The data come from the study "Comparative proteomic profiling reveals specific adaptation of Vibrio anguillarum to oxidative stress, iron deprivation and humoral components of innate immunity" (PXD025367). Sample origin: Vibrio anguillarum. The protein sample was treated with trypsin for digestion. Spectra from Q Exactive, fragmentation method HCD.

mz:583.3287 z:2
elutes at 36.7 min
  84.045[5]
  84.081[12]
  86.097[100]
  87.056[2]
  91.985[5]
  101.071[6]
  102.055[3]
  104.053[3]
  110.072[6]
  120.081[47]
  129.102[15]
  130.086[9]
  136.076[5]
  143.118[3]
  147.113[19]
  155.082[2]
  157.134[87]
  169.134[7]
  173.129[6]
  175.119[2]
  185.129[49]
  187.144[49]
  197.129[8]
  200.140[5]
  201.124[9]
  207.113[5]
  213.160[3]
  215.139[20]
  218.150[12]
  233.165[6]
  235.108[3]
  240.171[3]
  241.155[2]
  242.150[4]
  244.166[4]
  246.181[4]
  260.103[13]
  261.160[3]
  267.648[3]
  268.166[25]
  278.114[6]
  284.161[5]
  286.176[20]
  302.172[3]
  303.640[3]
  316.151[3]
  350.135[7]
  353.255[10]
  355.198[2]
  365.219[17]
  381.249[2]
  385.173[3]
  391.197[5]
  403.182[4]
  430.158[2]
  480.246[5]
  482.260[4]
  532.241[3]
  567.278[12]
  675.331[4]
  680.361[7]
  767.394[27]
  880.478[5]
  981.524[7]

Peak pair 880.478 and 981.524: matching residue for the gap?
Gap 101.046: threonine (T), residue mass 101.048.

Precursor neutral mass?
Using (m/z − 1.00728) × 2, the mass is 1164.643 Da.

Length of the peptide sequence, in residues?
11 residues long.

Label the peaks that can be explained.
147.11 [y1], 218.15 [y2], 365.22 [y3], 480.25 [y4], 567.28 [y5], 680.36 [y6], 767.39 [y7], 880.48 [y8], 981.52 [y9], 185.13 [b2], 286.18 [b3], 129.10 [y1-H2O], 130.09 [y1-NH3], 200.14 [y2-H2O], 201.12 [y2-NH3], 482.26 [y9-H2O^2+], 268.17 [b3-H2O], 381.25 [b4-H2O], 157.13 [a2], 187.14 [internal LT-CO], 197.13 [internal LT-H2O], 215.14 [internal LT], 284.16 [internal TLS-H2O], 302.17 [internal TLS], 316.15 [internal LSD], 350.14 [internal SDF], 403.18 [internal SLSD], 84.08 [imm(K-NH3)], 86.10 [imm(L/I)], 120.08 [imm(F)]

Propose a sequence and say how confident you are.
ALTLSLSDFAK
Estimated probability: 0.99

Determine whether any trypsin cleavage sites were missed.
There are none.